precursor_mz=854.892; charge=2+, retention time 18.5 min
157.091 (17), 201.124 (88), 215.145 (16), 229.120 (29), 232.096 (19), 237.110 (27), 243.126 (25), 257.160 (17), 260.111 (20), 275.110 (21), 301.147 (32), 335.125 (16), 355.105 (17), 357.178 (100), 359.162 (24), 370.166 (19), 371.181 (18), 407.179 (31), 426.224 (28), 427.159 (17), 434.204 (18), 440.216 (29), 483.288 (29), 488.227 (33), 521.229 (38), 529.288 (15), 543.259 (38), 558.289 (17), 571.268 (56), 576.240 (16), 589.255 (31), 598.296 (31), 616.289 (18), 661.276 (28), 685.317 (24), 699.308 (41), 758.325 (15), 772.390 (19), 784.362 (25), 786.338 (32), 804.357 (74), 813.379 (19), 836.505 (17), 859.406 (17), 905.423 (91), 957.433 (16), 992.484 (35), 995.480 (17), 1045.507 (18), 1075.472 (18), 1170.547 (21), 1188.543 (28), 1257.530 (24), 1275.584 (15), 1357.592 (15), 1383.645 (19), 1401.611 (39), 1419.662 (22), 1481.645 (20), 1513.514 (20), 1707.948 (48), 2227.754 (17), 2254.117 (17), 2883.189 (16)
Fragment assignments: y10 = 905.42; b2 = 229.12; b3 = 357.18; b4 = 488.23; b5 = 589.26; b7 = 804.36; b10 = 1075.47; b14 = 1419.66; y4-H2O = 359.16; y7-H2O = 616.29; b6-H2O = 699.31; b7-H2O = 786.34; b14-H2O = 1401.61; a2 = 201.12
Candidate: DIQMTQSPSSVSASVGD (0.90)
Calculated monoisotopic mass: 1707.7621 Da
Share of listed intensity explained: 36%
Bonds covered: 7 of 16
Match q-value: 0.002
Order not fixed by the main ion series: D1-I2, Q6-S7, P8-S10, V11-S14, V15-D17

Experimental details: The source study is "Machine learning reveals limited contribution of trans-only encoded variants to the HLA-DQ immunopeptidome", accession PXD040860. The sample under study is from Homo sapiens. The sample: run type: fraction series; strain: IHW09004; material: HLA-homozygous B lymphoblastoid cells; medium: RPMI with 15% fetal bovine serum and sodium pyruvate; extract: HLA-DQ-bound peptides (SPVL3 antibody affinity eluate); fraction: RP-HPLC fraction 19. Peptides analyzed as is, no protease digest. Spectrometer: TripleTOF 5600.